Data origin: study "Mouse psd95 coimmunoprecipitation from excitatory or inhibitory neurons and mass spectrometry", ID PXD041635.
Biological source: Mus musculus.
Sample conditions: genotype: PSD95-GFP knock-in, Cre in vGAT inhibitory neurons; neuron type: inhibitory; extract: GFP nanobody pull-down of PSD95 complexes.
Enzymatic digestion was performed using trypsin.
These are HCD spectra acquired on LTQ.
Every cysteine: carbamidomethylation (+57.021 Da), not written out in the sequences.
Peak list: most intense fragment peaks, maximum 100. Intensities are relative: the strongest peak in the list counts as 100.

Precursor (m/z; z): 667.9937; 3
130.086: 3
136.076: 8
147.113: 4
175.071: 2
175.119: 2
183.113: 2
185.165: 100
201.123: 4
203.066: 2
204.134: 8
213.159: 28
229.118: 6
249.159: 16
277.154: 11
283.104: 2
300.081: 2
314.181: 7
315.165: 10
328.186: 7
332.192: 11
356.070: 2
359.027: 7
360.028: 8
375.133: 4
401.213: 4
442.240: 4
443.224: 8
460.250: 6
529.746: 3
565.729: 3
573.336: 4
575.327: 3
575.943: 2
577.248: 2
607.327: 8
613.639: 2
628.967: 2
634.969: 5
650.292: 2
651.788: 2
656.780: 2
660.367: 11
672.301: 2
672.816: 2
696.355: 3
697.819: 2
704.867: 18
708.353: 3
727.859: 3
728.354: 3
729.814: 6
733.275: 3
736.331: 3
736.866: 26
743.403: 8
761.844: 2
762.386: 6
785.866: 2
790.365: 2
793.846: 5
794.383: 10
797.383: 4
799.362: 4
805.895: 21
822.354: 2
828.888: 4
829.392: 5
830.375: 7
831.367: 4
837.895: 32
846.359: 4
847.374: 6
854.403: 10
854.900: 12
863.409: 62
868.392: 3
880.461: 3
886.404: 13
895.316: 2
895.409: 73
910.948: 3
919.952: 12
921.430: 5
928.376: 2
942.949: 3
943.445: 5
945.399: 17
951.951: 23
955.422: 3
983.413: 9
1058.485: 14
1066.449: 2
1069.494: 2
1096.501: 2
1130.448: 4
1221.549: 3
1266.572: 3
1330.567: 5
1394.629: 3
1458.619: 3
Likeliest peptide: VLDSDGSDRLHM[Oxidation]SLQQGK (near certain)
PTMs: oxidation on M12
Calculated mass: 2000.9586 Da
Precursor error: +0.4 ppm
Explained intensity: 69%
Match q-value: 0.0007
Observed mass: 2000.959 Da
Order taken from the database: S7-D8, R9-M12
Peak assignments:
185.17 → a2
895.41 → y16^2
863.41 → y16-CH4SO^2
837.90 → y15^2
213.16 → b2
736.87 → y13^2
951.95 → y17^2
805.90 → y15-CH4SO^2
704.87 → y13-CH4SO^2
886.40 → y16-H2O^2
919.95 → y17-CH4SO^2
660.37 → y6
332.19 → y3
794.38 → y14^2
315.17 → y3-NH3
443.22 → y4-NH3
607.33 → y10^2
743.40 → y7-CH4SO
204.13 → y2
328.19 → b3
314.18 → y3-H2O
460.25 → y4
229.12 → int(LD)
829.39 → y15-H2O^2 iso1
634.97 → y17^3
943.45 → y17-NH3^2
147.11 → y1
828.89 → y15-H2O^2
442.24 → y4-H2O
573.34 → y5
201.12 → int(SL)
130.09 → y1-NH3
575.33 → y10-CH4SO^2
728.35 → y13-NH3^2
708.35 → y12^2
880.46 → y8-CH4SO
942.95 → y17-H2O^2
727.86 → y13-H2O^2
183.11 → int(SL-H2O)
203.07 → int(DS)
785.87 → y14-NH3^2
175.07 → int(DS-CO)